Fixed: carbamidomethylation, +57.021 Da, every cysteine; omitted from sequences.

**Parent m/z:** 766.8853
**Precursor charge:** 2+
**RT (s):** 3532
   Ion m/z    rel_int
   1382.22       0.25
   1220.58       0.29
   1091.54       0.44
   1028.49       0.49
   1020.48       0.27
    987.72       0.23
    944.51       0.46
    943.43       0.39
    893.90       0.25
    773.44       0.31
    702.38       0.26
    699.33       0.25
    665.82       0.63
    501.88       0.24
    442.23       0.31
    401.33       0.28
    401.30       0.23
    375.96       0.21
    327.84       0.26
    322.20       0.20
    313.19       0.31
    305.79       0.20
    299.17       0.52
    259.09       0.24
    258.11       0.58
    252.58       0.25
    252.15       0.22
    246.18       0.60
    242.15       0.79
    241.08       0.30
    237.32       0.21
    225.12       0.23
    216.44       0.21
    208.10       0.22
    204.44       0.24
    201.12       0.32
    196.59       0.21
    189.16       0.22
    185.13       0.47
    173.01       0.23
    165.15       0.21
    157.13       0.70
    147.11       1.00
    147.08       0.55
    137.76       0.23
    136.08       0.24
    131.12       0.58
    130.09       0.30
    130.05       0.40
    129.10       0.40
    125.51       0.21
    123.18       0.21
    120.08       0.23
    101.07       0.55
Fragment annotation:
147.11	y1
246.18	y2
773.44	y7
944.51	y9
1091.54	y10
1220.58	y11
185.13	b2
313.19	b3
442.23	b4
129.10	y1-H2O
130.09	y1-NH3
665.82	y12-H2O²⁺
157.13	a2
101.07	Imm-Q
Rank 1: ALQEM(ox)GNGEDLLVK
Conf.: very high, 99%
Modifications: oxidation on M5 | Precursor mass error: +0.5 ppm | Backbone bonds with an ion: 7 of 13 | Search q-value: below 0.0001 | Observed mass: 1531.756 Da

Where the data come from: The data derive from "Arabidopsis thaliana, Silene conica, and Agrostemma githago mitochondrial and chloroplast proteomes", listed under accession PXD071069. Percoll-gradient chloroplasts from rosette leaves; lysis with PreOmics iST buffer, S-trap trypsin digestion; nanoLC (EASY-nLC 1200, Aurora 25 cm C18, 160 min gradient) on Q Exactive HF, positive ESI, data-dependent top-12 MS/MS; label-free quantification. Enzymatic digestion was performed using trypsin. Acquisition details: instrument Q Exactive HF, fragmentation HCD.